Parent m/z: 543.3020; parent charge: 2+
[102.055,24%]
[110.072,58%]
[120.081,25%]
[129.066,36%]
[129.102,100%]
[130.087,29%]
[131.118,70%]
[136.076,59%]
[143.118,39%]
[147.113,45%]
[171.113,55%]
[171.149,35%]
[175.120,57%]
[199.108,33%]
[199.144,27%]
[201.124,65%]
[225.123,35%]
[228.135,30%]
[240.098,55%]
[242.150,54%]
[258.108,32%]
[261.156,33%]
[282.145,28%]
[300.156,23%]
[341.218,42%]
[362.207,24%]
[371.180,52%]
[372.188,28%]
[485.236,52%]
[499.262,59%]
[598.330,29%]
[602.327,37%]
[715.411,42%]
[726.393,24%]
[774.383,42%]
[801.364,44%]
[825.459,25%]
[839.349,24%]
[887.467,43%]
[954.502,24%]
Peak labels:
ion	m/z
y1	147.113
y2	261.156
y5	602.327
y6	715.411
b2	258.108
b5	598.330
b7	825.459
y1-H2O	129.102
y1-NH3	130.087
y3-NH3	372.188
b2-H2O	240.098
a1	102.055
int LLN	341.218
Peptide: EQLLNVQNK
Match probability: 0.50
Runners-up: EQILNVQNK (prob. 0.50)
Observed mass: 1084.589 Da

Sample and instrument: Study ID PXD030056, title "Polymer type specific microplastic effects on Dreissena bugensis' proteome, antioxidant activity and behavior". The sample was sourced from Dreissena rostriformis bugensis. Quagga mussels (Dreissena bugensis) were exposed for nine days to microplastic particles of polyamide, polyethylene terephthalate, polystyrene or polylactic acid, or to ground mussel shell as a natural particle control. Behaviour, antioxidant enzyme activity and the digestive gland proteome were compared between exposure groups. Recorded for this sample: material: digestive gland. Enzymatic digestion was performed using trypsin. Data were collected on Q Exactive HF-X.